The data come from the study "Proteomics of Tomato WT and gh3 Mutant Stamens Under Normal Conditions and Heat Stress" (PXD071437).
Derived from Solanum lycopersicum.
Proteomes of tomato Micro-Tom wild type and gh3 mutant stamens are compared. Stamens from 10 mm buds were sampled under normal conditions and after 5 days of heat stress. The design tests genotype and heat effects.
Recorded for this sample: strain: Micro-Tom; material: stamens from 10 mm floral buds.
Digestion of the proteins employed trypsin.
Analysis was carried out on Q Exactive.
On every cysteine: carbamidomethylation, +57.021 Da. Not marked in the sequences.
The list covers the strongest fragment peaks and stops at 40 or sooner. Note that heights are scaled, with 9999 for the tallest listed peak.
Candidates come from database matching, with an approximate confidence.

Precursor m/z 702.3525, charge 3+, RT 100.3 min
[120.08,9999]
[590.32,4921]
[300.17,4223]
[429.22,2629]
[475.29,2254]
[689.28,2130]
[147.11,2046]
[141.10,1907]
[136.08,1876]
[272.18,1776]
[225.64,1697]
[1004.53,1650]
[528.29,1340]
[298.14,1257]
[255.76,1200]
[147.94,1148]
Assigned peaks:
- 147.11: y(1)+ +K
- 475.29: y(4)+ +TNL
- 590.32: y(5)+ +D
- 1004.53: y(9)+
- 300.17: b(2)+ +LW
- 429.22: b(3)+ +E
- 528.29: b(4)+ +V
- 272.18: a(2)+
- 298.14: int(PAE)
- 689.28: int(PAEEFD)
- 120.08: immonium F
Peptide call: LWEVPAEEFDSVIDTNLK, probability 90%
Modifications: none; Elemental formula: C96H145N21O32; Error: -0.4 ppm; Matched intensity: 81%; Protein's organism: Solanum lycopersicum; Observed mass: 2104.036 Da; Residues the ladder does not order: L1-W2, P5-F9, D10-I13, T15-L17